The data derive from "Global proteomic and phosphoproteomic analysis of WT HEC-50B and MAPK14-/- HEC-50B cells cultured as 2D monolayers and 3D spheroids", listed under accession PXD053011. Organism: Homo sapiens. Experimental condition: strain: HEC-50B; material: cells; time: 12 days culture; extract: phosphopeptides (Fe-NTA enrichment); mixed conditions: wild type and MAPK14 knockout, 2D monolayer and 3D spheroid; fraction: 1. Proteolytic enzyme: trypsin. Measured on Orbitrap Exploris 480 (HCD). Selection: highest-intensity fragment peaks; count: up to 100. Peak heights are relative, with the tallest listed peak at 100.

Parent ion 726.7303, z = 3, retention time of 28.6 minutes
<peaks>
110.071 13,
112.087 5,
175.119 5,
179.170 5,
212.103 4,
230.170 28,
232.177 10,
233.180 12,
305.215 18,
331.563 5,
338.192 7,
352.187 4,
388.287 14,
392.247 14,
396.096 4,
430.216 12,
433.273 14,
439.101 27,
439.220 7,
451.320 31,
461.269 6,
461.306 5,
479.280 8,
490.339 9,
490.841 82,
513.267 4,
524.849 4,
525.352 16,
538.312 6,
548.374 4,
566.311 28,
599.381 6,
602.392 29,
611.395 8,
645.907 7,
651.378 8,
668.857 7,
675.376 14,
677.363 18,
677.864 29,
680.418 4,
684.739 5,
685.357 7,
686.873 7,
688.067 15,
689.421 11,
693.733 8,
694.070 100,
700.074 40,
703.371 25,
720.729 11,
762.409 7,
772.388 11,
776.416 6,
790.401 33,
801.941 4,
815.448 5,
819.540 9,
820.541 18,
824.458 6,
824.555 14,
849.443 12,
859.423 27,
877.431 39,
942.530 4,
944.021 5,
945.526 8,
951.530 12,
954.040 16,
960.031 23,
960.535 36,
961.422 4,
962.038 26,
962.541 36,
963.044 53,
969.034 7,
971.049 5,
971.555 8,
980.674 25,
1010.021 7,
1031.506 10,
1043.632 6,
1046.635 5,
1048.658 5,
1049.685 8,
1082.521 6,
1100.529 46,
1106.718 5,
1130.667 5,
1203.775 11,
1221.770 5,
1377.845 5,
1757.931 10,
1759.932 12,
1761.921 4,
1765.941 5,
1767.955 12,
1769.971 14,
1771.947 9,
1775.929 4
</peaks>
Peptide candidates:
1) [+304.2071]-SSSHSSPGS[+79.9663]PK[+304.2071]K[+304.2071] - 0.99
Mods: a TMTpro tag on the N-terminus, phosphorylation on S9, a TMTpro tag on K11 and a TMTpro tag on K12
Precursor mass error: +1.3 ppm
Matched intensity: 49%
Source protein: Zinc finger CCHC domain-containing protein 8 (ZCCHC8, Q6NZY4)
Neutral mass: 2177.169 Da
What each peak is: [(110.071, "imm H"), (305.215, "intact tag"), (352.187, "b4++"), (392.247, "b1+"), (430.216, "b6-H2O++"), (439.220, "b6++"), (451.320, "y1+"), (461.269, "b2-H2O+"), (479.280, "b2+"), (490.841, "y3++"), (525.352, "y4-H3PO4++"), (538.312, "a3+"), (566.311, "b3+"), (602.392, "y6-H3PO4++"), (645.907, "y7-H3PO4++"), (651.378, "y6++"), (675.376, "a4+"), (685.357, "b4-H2O+"), (689.421, "y8-H3PO4++"), (694.070, "precursor-H3PO4+++"), (703.371, "b4+"), (720.729, "precursor-H2O+++"), (762.409, "a5+"), (772.388, "b5-H2O+"), (790.401, "b5+"), (815.448, "b11-H3PO4++"), (849.443, "a6+"), (859.423, "b6-H2O+"), (877.431, "b6+"), (980.674, "y3+"), (1031.506, "b8+"), (1100.529, "b9-H3PO4+"), (1106.718, "y5-H3PO4+"), (1203.775, "y6-H3PO4+"), (1377.845, "y8-H3PO4+")]